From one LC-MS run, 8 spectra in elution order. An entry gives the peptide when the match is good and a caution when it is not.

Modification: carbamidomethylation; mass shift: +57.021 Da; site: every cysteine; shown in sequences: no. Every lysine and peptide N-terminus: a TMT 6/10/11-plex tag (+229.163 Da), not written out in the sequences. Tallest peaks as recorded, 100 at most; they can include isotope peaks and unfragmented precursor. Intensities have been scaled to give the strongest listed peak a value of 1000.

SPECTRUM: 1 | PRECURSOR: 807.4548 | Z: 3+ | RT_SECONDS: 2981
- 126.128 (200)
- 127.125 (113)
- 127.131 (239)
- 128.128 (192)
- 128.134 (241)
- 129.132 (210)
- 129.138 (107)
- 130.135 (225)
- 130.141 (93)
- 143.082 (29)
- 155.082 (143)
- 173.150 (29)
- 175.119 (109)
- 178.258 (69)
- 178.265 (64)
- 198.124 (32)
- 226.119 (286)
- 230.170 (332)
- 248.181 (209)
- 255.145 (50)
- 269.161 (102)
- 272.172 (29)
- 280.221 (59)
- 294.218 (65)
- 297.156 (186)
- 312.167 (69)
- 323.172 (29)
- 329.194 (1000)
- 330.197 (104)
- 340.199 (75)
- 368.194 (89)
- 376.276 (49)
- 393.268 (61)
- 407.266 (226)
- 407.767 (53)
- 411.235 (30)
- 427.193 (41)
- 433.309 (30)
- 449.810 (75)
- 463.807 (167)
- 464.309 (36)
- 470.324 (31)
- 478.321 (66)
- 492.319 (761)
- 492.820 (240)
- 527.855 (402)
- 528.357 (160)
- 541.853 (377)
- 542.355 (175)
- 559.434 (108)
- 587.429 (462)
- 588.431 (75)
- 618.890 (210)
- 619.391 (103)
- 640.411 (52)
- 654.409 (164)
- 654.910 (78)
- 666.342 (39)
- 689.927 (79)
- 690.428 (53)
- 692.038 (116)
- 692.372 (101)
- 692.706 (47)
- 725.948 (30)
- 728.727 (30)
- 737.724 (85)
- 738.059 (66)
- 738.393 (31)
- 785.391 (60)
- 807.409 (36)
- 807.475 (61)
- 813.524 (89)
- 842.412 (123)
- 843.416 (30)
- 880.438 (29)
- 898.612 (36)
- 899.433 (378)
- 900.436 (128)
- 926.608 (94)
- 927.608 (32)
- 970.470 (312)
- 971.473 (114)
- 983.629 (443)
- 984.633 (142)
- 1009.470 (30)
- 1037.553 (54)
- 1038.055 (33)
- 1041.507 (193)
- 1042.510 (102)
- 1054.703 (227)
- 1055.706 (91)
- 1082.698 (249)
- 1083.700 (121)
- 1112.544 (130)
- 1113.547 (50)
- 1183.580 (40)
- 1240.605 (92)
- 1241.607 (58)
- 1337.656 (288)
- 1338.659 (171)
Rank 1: KPELGVPGAAAAGGGGGGLDGPR isolated at M+1 (prob. 99%)
Monoisotopic mass: 2418.3385 Da | Bond coverage: 16 of 22 | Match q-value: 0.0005 | Protein match: PAN2-PAN3 deadenylation complex subunit PAN3 (PAN3, A0A8C2N494) | Protein's organism: Cricetulus griseus | Residues the ladder does not order: P2-E3, G15-D20
Assignments:
  126.128 tag reporter
  127.125 tag reporter
  127.131 tag reporter
  128.128 tag reporter
  128.134 tag reporter
  129.132 tag reporter
  129.138 tag reporter
  130.135 tag reporter
  130.141 tag reporter
  143.082 internal AA
  155.082 internal PG
  175.119 y1
  226.119 internal PGA
  230.170 whole tag
  255.145 y2-NH3
  272.172 y2
  294.218 b1++
  297.156 internal PGAA
  312.167 y3-NH3
  329.194 y3
  330.197 y3 iso1
  368.194 internal PGAAA
  407.266 b3++
  407.767 b3++ iso1
  427.193 y4-NH3
  463.807 b4++
  464.309 b4++ iso1
  492.319 b5++
  492.820 b5++ iso1
  541.853 b6++
  542.355 b6++ iso1
  559.434 a1
  587.429 b1
  588.431 b1 iso1
  618.890 b8++
  619.391 b8++ iso1
  654.409 b9++
  654.910 b9++ iso1
  689.927 b10++
  690.428 b10++ iso1
  785.391 y9
  813.524 b3
  842.412 y10
  843.416 y10 iso1
  898.612 a4
  899.433 y11
  900.436 y11 iso1
  926.608 b4
  927.608 b4 iso1
  970.470 y12
  971.473 y12 iso1
  983.629 b5
  984.633 b5 iso1
  1041.507 y13
  1042.510 y13 iso1
  1054.703 a6
  1055.706 a6 iso1
  1082.698 b6
  1083.700 b6 iso1
  1112.544 y14
  1113.547 y14 iso1
  1183.580 y15
  1240.605 y16
  1241.607 y16 iso1
  1337.656 y17
  1338.659 y17 iso1

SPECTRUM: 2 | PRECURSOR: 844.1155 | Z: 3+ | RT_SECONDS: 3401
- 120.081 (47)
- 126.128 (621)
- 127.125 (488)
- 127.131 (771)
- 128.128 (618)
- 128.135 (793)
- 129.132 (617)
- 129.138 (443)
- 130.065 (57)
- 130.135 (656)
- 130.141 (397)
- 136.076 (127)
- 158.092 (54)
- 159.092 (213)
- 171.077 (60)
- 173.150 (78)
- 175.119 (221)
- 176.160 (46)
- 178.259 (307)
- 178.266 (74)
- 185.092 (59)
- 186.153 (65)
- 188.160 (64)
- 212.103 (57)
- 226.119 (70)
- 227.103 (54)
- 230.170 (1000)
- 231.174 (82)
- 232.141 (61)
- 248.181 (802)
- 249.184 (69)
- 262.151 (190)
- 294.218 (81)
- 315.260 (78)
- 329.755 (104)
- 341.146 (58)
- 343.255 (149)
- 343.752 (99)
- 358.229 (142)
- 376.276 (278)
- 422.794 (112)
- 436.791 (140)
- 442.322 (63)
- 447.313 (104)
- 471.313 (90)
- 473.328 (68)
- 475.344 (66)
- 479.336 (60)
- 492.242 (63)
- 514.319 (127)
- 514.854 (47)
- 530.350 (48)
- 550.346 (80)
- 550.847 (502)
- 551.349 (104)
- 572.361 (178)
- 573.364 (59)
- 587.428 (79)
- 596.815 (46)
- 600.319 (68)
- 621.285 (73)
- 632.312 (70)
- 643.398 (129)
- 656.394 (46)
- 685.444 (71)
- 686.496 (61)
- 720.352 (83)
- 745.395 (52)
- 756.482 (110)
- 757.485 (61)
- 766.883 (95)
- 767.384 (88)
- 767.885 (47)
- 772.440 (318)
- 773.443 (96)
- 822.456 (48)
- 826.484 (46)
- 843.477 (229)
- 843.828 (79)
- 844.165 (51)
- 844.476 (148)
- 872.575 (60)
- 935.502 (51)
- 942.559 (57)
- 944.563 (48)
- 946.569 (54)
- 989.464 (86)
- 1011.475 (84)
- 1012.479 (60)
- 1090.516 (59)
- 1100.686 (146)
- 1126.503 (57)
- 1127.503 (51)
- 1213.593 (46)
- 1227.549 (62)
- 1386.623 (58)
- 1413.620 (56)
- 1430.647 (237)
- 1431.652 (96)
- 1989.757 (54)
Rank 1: KVWLDPN[Deamidated]ETNEIANANSR (prob. 55%); alternatively KVWLDPNETN[Deamidated]EIANANSR (prob. 40%)
Same sequence; the site is what is uncertain.
Assignments, taking the likeliest candidate:
  126.128 tag reporter
  127.125 tag reporter
  127.131 tag reporter
  128.128 tag reporter
  128.135 tag reporter
  129.132 tag reporter
  129.138 tag reporter
  130.135 tag reporter
  130.141 tag reporter
  158.092 y1-NH3
  159.092 imm. W
  175.119 y1
  230.170 whole tag
  231.174 whole tag iso1
  262.151 y2
  294.218 b1++
  436.791 b3++
  550.847 b5++
  551.349 b5++ iso1
  587.428 b1
  632.312 y6
  686.496 b2
  745.395 y7
  872.575 b3
  1100.686 b5
  1413.620 y13-NH3
  1430.647 y13
  1431.652 y13 iso1

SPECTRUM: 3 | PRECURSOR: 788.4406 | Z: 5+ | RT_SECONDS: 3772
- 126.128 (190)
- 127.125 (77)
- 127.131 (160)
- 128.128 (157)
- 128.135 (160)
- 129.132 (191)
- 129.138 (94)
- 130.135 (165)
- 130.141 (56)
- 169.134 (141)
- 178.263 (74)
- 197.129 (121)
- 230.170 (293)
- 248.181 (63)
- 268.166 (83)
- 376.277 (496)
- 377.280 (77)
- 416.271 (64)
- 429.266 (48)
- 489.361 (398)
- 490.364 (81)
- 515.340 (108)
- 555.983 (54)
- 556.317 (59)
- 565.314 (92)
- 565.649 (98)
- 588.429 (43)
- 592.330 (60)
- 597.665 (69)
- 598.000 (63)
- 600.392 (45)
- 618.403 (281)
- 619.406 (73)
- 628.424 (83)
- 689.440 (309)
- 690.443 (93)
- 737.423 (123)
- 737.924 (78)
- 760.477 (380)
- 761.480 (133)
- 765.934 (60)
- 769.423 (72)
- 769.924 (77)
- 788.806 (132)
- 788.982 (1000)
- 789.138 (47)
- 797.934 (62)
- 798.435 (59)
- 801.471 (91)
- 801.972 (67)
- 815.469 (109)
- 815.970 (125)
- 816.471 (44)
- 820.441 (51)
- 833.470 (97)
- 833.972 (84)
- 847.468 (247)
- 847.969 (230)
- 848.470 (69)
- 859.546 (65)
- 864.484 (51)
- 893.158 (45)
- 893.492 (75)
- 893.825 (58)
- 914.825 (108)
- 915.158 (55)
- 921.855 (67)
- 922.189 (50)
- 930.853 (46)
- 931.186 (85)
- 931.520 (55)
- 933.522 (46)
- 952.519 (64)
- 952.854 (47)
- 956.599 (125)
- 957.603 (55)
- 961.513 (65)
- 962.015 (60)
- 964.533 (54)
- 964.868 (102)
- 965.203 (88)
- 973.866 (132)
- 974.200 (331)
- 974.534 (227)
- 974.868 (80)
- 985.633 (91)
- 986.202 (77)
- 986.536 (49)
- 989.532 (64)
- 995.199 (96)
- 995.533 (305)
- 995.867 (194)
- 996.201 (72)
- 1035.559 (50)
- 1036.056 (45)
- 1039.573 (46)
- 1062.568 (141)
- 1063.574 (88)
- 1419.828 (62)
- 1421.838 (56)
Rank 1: SVVLMSHLGRPDGVPMPEKYSLEPVAAELK isolated at M+1 (prob. 90%)
Monoisotopic mass: 3936.1825 Da | Bond coverage: 11 of 29 | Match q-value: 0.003 | Residues the ladder does not order: S1-V2, M5-P15, M16-E23
Assignments:
  126.128 tag reporter
  127.125 tag reporter
  127.131 tag reporter
  128.128 tag reporter
  128.135 tag reporter
  129.132 tag reporter
  129.138 tag reporter
  130.135 tag reporter
  130.141 tag reporter
  230.170 whole tag
  268.166 internal PVA
  376.277 y1
  377.280 y1 iso1
  416.271 b2
  489.361 y2
  490.364 y2 iso1
  515.340 b3
  592.330 b15+++
  600.392 y3-H2O
  618.403 y3
  619.406 y3 iso1
  628.424 b4
  689.440 y4
  690.443 y4 iso1
  760.477 y5
  761.480 y5 iso1
  859.546 y6
  956.599 y7
  957.603 y7 iso1

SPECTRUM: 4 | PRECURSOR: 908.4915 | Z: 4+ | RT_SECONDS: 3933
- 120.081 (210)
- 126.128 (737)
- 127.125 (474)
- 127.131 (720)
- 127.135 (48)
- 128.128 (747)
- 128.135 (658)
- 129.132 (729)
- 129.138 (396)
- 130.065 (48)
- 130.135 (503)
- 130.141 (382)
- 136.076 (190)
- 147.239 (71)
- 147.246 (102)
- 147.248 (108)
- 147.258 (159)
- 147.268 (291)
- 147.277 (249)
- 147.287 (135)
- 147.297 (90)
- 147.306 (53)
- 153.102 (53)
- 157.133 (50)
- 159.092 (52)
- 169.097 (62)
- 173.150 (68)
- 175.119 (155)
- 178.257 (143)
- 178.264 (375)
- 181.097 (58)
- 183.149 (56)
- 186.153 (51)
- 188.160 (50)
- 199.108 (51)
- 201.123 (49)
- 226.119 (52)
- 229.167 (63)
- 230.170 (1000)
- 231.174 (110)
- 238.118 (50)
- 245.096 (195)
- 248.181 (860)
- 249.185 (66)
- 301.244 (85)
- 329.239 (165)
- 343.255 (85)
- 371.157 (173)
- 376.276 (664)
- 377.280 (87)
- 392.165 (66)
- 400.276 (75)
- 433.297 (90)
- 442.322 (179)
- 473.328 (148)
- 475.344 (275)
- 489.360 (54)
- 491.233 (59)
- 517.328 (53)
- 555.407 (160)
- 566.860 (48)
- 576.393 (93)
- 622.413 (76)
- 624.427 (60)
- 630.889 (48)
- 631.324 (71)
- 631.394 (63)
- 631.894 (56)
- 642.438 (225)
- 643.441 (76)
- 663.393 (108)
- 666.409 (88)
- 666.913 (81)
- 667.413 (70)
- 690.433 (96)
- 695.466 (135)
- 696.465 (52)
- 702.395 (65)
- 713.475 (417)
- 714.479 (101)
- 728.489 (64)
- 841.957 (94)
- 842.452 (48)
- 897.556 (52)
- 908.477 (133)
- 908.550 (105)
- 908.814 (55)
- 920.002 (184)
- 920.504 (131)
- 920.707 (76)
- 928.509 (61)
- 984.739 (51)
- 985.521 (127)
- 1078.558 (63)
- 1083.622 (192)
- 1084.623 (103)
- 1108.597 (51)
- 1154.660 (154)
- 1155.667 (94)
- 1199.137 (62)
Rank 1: VIISSPSADAPM[Oxidation]FVMGVNQDKYDNSLK isolated at M+1 (prob. 70%); alternatively VIISSP[Oxidation]SADAPMFVMGVNQDKYDNSLK isolated at M+1 (prob. 10%); alternatively VIISSPSADAP[Oxidation]MFVMGVNQDKYDNSLK isolated at M+1 (prob. 10%)
Same sequence; the site is what is uncertain.
Assignments, taking the likeliest candidate:
  120.081 imm. F
  126.128 tag reporter
  127.125 tag reporter
  127.131 tag reporter
  127.135 tag reporter
  128.128 tag reporter
  128.135 tag reporter
  129.132 tag reporter
  129.138 tag reporter
  130.135 tag reporter
  130.141 tag reporter
  136.076 imm. Y
  230.170 whole tag
  231.174 whole tag iso1
  301.244 a1
  329.239 b1
  371.157 internal PSAD
  376.276 y1
  377.280 y1 iso1
  392.165 internal PM[Oxidation]F
  442.322 b2
  489.360 y2
  491.233 internal PM[Oxidation]FV
  555.407 b3
  576.393 y3
  624.427 b4-H2O
  642.438 b4
  643.441 b4 iso1
  663.393 y7++
  690.433 y4
  841.957 y10++
  842.452 y10++ iso1
  920.002 y12++
  920.504 y12++ iso1
  985.521 y13++
  1108.597 y15++

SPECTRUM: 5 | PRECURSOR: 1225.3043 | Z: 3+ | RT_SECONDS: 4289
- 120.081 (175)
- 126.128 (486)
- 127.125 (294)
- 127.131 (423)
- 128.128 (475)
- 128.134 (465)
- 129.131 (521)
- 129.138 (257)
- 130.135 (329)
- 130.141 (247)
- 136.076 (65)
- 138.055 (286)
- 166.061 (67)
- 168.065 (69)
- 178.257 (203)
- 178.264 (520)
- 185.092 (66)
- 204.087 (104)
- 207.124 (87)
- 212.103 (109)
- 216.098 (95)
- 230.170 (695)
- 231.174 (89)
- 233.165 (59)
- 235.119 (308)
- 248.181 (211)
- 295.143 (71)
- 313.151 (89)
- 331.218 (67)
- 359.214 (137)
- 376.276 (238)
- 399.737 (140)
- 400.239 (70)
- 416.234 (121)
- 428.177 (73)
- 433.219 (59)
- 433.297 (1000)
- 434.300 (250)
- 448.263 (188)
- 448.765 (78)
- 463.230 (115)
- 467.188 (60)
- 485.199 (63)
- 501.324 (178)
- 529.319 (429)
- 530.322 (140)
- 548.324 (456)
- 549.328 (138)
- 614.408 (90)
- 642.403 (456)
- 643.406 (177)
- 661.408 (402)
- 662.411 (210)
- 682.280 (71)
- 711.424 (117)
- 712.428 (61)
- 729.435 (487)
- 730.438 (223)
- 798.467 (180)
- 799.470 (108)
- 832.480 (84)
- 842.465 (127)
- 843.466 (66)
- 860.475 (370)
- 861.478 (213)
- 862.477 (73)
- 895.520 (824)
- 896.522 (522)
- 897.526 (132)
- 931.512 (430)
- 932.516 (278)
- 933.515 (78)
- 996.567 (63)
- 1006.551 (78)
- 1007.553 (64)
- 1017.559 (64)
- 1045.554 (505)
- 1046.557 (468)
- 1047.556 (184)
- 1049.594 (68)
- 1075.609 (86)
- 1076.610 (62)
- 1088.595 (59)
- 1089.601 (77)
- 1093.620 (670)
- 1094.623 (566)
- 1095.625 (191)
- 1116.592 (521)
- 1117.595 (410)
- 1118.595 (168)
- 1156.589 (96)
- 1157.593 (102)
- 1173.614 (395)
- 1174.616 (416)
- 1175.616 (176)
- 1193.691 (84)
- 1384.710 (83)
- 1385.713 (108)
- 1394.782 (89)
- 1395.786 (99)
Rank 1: EGLLSMANAGPNTN[Deamidated]GSQFFITTVPTPHLDGK (prob. 85%); alternatively something else (prob. 15%)
Monoisotopic mass: 3672.8863 Da | Bond coverage: 20 of 30 | Residues the ladder does not order: P11-N12, T13-I20, T21-V23
Assignments:
  120.081 imm. F
  126.128 tag reporter
  127.125 tag reporter
  127.131 tag reporter
  128.128 tag reporter
  128.134 tag reporter
  129.131 tag reporter
  129.138 tag reporter
  130.135 tag reporter
  130.141 tag reporter
  207.124 internal PH-CO
  212.103 internal PN
  216.098 internal NT
  230.170 whole tag
  231.174 whole tag iso1
  235.119 internal PH
  295.143 internal FF
  313.151 internal PNT
  331.218 a1
  359.214 b1
  376.276 y1
  399.737 y5++
  400.239 y5++ iso1
  416.234 b2
  428.177 internal PNTN[Deamidated]
  433.219 internal PTPH
  433.297 y2
  434.300 y2 iso1
  448.263 y6++
  448.765 y6++ iso1
  463.230 internal PHLD
  485.199 internal PNTN[Deamidated]G
  501.324 a3
  529.319 b3
  530.322 b3 iso1
  548.324 y3
  549.328 y3 iso1
  614.408 a4
  642.403 b4
  643.406 b4 iso1
  661.408 y4
  662.411 y4 iso1
  711.424 b5-H2O
  712.428 b5-H2O iso1
  729.435 b5
  730.438 b5 iso1
  798.467 y5
  799.470 y5 iso1
  832.480 a6
  842.465 b6-H2O
  843.466 b6-H2O iso1
  860.475 b6
  861.478 b6 iso1
  862.477 b6 iso2
  895.520 y6
  896.522 y6 iso1
  897.526 y6 iso2
  931.512 b7
  932.516 b7 iso1
  933.515 b7 iso2
  996.567 y7
  1017.559 a8
  1045.554 b8
  1046.557 b8 iso1
  1047.556 b8 iso2
  1075.609 y8-H2O
  1076.610 y8-H2O iso1
  1088.595 a9
  1089.601 a9 iso1
  1093.620 y8
  1094.623 y8 iso1
  1095.625 y8 iso2
  1116.592 b9
  1117.595 b9 iso1
  1118.595 b9 iso2
  1156.589 b10-NH3
  1157.593 b10-NH3 iso1
  1173.614 b10
  1174.616 b10 iso1
  1175.616 b10 iso2
  1384.710 b12
  1385.713 b12 iso1
  1394.782 y11
  1395.786 y11 iso1

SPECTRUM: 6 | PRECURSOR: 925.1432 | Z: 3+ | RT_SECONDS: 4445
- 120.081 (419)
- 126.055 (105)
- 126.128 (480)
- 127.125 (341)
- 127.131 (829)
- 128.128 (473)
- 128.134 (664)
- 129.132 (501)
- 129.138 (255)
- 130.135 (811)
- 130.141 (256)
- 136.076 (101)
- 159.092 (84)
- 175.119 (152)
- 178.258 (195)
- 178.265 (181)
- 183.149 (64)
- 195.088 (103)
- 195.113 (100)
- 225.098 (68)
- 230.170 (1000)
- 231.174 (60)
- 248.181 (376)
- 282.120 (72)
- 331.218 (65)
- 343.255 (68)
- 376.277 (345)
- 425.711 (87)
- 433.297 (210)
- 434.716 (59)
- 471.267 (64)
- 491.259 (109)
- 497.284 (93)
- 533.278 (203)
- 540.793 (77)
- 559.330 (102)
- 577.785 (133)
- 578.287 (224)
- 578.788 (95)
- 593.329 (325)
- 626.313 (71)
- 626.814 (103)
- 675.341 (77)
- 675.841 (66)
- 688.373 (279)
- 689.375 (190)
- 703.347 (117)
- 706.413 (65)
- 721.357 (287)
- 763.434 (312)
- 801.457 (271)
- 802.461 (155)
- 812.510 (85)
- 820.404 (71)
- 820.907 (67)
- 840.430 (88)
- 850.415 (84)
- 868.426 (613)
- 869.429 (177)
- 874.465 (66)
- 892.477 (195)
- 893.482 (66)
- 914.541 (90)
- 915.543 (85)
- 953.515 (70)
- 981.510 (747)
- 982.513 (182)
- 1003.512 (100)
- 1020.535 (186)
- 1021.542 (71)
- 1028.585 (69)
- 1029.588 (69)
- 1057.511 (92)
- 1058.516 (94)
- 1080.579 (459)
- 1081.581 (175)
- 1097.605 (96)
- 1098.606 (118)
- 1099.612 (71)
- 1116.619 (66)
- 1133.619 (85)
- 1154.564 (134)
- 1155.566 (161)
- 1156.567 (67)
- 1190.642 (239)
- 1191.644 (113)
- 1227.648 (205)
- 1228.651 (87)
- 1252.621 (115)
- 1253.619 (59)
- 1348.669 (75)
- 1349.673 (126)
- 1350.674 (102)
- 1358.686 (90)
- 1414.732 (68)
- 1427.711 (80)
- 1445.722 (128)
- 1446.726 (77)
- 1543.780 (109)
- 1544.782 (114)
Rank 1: TSDSTFLVFMSHGIQEGICGK isolated at M+1 (prob. 99%)
Monoisotopic mass: 2771.4028 Da | Bond coverage: 18 of 20 | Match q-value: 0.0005 | Residues the ladder does not order: S2-D3, S4-T5
Assignments:
  120.081 imm. F
  126.128 tag reporter
  127.125 tag reporter
  127.131 tag reporter
  128.128 tag reporter
  128.134 tag reporter
  129.132 tag reporter
  129.138 tag reporter
  130.135 tag reporter
  130.141 tag reporter
  195.088 internal HG
  225.098 internal SH
  230.170 whole tag
  231.174 whole tag iso1
  282.120 internal SHG
  331.218 b1
  376.277 y1
  433.297 y2
  533.278 b3
  593.329 y3
  703.347 b5-H2O
  706.413 y4
  721.357 b5
  763.434 y5
  820.404 b13++
  820.907 b13++ iso1
  840.430 a6
  850.415 b6-H2O
  868.426 b6
  869.429 b6 iso1
  874.465 y6-H2O
  892.477 y6
  893.482 y6 iso1
  953.515 a7
  981.510 b7
  982.513 b7 iso1
  1003.512 y7-NH3
  1020.535 y7
  1021.542 y7 iso1
  1080.579 b8
  1081.581 b8 iso1
  1133.619 y8
  1190.642 y9
  1191.644 y9 iso1
  1227.648 b9
  1228.651 b9 iso1
  1358.686 b10
  1414.732 y11
  1427.711 b11-H2O
  1445.722 b11
  1446.726 b11 iso1

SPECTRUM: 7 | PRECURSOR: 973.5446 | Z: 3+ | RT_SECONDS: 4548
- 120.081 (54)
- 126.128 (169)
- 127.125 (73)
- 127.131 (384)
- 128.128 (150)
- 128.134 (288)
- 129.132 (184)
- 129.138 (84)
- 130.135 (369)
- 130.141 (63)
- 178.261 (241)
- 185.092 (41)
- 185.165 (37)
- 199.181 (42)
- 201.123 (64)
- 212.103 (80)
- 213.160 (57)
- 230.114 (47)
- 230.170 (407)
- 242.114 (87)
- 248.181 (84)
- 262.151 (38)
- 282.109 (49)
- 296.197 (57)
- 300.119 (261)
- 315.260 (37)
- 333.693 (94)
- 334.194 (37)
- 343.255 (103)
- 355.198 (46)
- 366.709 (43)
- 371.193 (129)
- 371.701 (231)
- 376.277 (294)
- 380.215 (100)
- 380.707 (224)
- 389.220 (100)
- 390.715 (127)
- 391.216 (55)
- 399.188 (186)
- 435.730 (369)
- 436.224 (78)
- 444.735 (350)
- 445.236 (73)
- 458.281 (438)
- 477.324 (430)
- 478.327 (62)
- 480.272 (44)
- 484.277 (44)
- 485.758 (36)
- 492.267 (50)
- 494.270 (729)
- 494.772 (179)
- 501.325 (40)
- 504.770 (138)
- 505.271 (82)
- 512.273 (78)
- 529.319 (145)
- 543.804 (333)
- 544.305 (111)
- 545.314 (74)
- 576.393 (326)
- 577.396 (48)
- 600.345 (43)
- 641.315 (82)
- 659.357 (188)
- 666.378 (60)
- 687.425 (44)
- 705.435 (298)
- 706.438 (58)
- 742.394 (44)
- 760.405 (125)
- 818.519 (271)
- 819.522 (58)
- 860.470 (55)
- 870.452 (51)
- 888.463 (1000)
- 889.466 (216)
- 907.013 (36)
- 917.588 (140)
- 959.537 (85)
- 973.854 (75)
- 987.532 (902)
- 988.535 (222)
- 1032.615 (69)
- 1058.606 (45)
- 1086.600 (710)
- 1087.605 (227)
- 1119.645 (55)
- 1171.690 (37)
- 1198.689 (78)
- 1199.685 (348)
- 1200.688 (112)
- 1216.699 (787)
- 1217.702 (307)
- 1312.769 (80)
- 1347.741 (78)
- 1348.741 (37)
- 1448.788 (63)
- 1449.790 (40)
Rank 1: LN[Deamidated]SNTQVVLLSATMPSDVLEVTK (prob. 98%)
Monoisotopic mass: 2917.6088 Da | Bond coverage: 20 of 22 | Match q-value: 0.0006 | Residues the ladder does not order: S3-N4, S11-A12
Assignments:
  126.128 tag reporter
  127.125 tag reporter
  127.131 tag reporter
  128.128 tag reporter
  128.134 tag reporter
  129.132 tag reporter
  129.138 tag reporter
  130.135 tag reporter
  130.141 tag reporter
  185.092 internal PS
  185.165 internal VL-CO
  201.123 internal LS
  212.103 internal TQ-H2O
  213.160 internal VL
  230.114 internal TQ
  230.170 whole tag
  282.109 internal PSD-H2O
  300.119 internal PSD
  315.260 a1
  343.255 b1
  376.277 y1
  399.188 internal PSDV
  458.281 b2
  477.324 y2
  478.327 y2 iso1
  512.273 internal PSDVL
  576.393 y3
  577.396 y3 iso1
  600.345 y9-NH3++
  641.315 internal PSDVLE
  659.357 b4
  687.425 y4-H2O
  705.435 y4
  706.438 y4 iso1
  742.394 b5-H2O
  760.405 b5
  818.519 y5
  819.522 y5 iso1
  860.470 y14++
  870.452 b6-H2O
  888.463 b6
  889.466 b6 iso1
  917.588 y6
  959.537 a7
  987.532 b7
  988.535 b7 iso1
  1032.615 y7
  1058.606 a8
  1086.600 b8
  1087.605 b8 iso1
  1119.645 y8
  1171.690 a9
  1198.689 y9-H2O
  1199.685 b9
  1200.688 b9 iso1
  1216.699 y9
  1217.702 y9 iso1
  1312.769 b10
  1347.741 y10
  1348.741 y10 iso1
  1448.788 y11
  1449.790 y11 iso1

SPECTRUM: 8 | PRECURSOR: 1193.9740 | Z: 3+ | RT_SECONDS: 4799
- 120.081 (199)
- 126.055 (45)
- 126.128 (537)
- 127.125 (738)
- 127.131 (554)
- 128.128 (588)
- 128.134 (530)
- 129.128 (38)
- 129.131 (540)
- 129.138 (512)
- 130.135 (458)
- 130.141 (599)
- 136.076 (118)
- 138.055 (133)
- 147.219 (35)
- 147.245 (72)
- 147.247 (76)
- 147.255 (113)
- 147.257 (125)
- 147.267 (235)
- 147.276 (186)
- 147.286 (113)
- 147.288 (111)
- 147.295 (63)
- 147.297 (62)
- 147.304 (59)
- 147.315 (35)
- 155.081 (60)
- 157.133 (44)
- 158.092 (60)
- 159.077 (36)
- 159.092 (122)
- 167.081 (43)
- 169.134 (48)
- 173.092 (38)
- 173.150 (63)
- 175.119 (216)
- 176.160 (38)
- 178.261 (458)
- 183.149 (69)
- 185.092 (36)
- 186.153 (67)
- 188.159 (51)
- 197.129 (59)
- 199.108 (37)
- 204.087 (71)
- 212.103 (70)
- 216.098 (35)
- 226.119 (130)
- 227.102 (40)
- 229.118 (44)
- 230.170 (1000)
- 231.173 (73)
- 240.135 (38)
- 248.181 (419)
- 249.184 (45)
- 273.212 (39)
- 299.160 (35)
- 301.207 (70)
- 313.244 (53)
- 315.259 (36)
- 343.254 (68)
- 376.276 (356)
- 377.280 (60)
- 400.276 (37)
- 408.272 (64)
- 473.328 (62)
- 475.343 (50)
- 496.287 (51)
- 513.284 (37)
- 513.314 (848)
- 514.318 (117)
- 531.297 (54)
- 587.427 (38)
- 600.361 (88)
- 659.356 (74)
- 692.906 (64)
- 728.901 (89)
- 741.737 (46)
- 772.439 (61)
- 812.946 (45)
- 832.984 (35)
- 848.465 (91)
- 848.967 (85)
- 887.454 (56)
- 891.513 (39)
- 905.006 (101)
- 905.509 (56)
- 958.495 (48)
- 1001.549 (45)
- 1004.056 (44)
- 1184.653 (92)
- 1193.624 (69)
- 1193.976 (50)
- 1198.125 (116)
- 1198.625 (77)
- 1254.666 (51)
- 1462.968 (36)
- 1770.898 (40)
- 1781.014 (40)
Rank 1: ATEQLQTALRDPAALPTLCDLLASATDPQIR isolated at M+1 (prob. 99%)
Monoisotopic mass: 3577.8977 Da | Bond coverage: 16 of 30 | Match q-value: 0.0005 | Protein match: Importin-4 isoform X1 (Ipo4, A0A9J7HGI5) | Protein's organism: Cricetulus griseus | Residues the ladder does not order: T2-E3, Q6-T7, A8-D11, P12-A13, P16-T17, L18-D20, S24-D27, P28-I30
Assignments:
  126.128 tag reporter
  127.125 tag reporter
  127.131 tag reporter
  128.128 tag reporter
  128.134 tag reporter
  129.128 tag reporter
  129.131 tag reporter
  129.138 tag reporter
  130.135 tag reporter
  130.141 tag reporter
  158.092 y1-NH3
  175.119 y1
  230.170 whole tag
  231.173 whole tag iso1
  240.135 internal PAA
  273.212 a1
  301.207 b1
  496.287 y4-NH3
  513.284 b3-H2O
  513.314 y4
  514.318 y4 iso1
  531.297 b3
  659.356 b4
  728.901 b11++
  772.439 b5
  812.946 b13++
  848.465 b14++
  848.967 b14++ iso1
  887.454 y8
  905.006 b15++
  905.509 b15++ iso1
  958.495 y9
  1001.549 b7
  1004.056 b17++
  1184.653 y11
  1198.125 b20++
  1198.625 b20++ iso1
  1254.666 b21++
  1770.898 y16

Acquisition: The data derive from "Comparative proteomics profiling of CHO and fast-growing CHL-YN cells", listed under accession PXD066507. The sample was obtained from Cricetulus griseus. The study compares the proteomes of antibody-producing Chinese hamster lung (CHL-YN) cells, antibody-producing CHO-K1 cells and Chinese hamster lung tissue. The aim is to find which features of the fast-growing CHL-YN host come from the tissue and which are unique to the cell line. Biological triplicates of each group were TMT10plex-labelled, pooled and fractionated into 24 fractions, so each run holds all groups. The proteins underwent trypsin digestion. Instrument: Orbitrap Fusion Lumos; fragmentation: HCD.